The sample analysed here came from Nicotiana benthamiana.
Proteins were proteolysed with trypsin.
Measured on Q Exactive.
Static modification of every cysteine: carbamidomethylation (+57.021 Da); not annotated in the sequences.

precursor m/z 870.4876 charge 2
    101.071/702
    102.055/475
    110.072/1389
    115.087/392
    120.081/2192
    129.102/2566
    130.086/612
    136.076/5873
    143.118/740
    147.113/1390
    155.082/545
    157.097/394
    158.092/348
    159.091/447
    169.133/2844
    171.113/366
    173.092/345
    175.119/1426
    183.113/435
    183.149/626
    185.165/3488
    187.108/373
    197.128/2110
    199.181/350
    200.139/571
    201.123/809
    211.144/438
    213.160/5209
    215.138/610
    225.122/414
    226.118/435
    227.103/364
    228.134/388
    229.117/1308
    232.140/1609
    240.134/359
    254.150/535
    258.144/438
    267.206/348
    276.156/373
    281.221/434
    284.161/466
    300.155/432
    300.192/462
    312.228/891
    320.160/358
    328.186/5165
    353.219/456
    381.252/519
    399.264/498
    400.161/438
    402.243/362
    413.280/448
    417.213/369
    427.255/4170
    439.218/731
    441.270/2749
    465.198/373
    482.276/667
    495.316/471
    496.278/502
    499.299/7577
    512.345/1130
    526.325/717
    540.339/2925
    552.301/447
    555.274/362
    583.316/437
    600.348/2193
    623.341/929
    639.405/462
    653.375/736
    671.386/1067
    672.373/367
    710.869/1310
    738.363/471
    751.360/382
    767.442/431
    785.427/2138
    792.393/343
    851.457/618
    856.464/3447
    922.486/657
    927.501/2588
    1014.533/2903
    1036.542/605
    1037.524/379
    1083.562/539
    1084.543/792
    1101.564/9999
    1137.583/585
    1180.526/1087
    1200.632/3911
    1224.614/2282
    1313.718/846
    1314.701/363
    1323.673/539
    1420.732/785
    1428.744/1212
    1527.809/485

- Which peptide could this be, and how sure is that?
  1) VLVDLVSSAANATPGLGR, probability 99%

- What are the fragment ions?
  143.118 [GL-CO internal], 155.082 [PG internal], 158.092 [y1-NH3], 171.113 [GL internal], 173.092 [AT internal], 175.119 [y1], 185.165 [a2], 187.108 [VS internal], 201.123 [DL-CO internal], 213.160 [b2], 228.134 [GLG internal], 229.117 [DL internal], 232.140 [y2], 300.192 [LVS internal], 312.228 [b3], 328.186 [LVD internal], 402.243 [y4], 427.255 [b4], 441.270 [LVDL internal], 482.276 [y5-NH3], 499.299 [y5], 512.345 [a5], 540.339 [b5], 583.316 [y6-NH3], 600.348 [y6], 639.405 [b6], 653.375 [y7-H2O], 671.386 [y7], 785.427 [y8], 856.464 [y9], 927.501 [y10], 1014.533 [y11], 1083.562 [y12-H2O], 1084.543 [y12-NH3], 1101.564 [y12], 1200.632 [y13], 1313.718 [y14], 1428.744 [y15], 1527.809 [y16]

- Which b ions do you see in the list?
  b2, b3, b4, b5 and b6.

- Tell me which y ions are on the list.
  y1, y2, y4, y5, y6, y7, y8, y9, y10, y11, y12, y13, y14, y15 and y16.

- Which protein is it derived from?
  dynamin GTPase (LOC104223654, A0A1U7W067, Nicotiana sylvestris), residues 434 to 451 (shared; other genes: 2).

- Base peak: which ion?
  What appears at m/z 1101.564 is y12, namely the last 12 residues (SSAANATPGLGR), charge 1+.